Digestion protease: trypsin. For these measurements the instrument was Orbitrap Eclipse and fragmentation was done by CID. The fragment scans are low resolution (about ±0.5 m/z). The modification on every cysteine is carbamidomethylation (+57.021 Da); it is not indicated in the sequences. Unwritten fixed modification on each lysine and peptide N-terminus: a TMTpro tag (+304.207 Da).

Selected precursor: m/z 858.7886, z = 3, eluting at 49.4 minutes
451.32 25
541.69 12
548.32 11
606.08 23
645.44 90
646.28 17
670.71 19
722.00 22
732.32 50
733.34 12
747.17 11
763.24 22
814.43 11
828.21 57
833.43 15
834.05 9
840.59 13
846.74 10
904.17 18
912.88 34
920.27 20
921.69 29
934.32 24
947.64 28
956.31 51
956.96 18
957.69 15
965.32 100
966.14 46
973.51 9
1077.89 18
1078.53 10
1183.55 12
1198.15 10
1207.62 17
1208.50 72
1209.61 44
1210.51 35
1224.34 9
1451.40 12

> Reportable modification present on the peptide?
None.

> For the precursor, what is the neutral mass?
The m/z less the proton mass (1.00728), all multiplied by 3, is 2573.344 Da.

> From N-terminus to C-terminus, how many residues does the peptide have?
14 residues.

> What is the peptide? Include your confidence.
DKDDQEWESTSPPK, confident

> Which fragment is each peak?
y1 at 451.32 | y2 at 548.32 | y3 at 645.44 | y4 at 732.32 | y5 at 833.43 | y6 at 920.27 | y10(2+) at 747.17 | y13(2+) at 1077.89 | b4(2+) at 541.69 | b5(2+) at 606.08 | b6(2+) at 670.71 | b7(2+) at 763.24 | b8(2+) at 828.21 | b10(2+) at 921.69 | b11(2+) at 965.32 | b10-18(2+) at 912.88 | b11-18(2+) at 956.31 | y3 13C at 646.28 | y4 13C at 733.34